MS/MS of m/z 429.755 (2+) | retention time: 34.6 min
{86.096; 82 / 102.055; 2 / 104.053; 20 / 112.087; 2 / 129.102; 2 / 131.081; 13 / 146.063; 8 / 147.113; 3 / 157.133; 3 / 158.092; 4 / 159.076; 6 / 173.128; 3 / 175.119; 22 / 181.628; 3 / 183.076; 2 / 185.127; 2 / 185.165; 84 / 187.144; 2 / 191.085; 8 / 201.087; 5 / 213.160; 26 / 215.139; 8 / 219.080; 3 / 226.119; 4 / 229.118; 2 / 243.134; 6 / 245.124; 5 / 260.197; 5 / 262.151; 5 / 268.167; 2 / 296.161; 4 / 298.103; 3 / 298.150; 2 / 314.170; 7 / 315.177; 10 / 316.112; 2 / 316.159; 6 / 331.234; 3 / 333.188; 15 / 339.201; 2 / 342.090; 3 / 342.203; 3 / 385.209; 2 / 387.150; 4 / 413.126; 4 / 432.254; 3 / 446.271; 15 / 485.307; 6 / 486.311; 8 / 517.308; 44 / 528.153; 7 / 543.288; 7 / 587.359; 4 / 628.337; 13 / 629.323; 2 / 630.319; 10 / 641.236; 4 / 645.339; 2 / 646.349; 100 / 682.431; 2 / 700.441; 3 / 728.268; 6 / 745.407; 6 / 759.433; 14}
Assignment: VLEAIASR, probability 0.99
PTMs: none
Theoretical neutral mass: 857.4971 Da
Matched intensity: 77%
Backbone bonds with an ion: 7 of 7
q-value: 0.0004
Precursor neutral mass: 857.495 Da
What each peak is:
- 86.096: immonium L/I
- 102.055: immonium E
- 112.087: immonium R-NH3
- 131.081: AS-CO internal
- 157.133: AI-CO internal
- 158.092: y1-NH3+
- 159.076: AS internal
- 175.119: y1+
- 183.076: EA-H2O internal
- 185.127: AI internal
- 185.165: a2+
- 201.087: EA internal
- 213.160: b2+
- 215.139: LE-CO internal
- 243.134: LE internal
- 245.124: y2-NH3+
- 262.151: y2+
- 296.161: LEA-H2O internal
- 314.170: LEA internal
- 315.177: y3-H2O+
- 316.159: y3-NH3+
- 333.188: y3+
- 342.203: b3+
- 385.209: EAIA internal
- 446.271: y4+
- 517.308: y5+
- 628.337: y6-H2O+
- 629.323: y6-NH3+
- 646.349: y6+
- 759.433: y7+

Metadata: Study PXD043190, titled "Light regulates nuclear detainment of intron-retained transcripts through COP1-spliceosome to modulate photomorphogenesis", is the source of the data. Organism(s): Arabidopsis thaliana. Sample details: genotype: DCS2 overexpression (YFP tag); treatment: immunoprecipitation bait DCS2 (YFP tag). Protease for the digest: trypsin. The mass spectrometer used was Orbitrap Fusion, with HCD as the fragmentation method.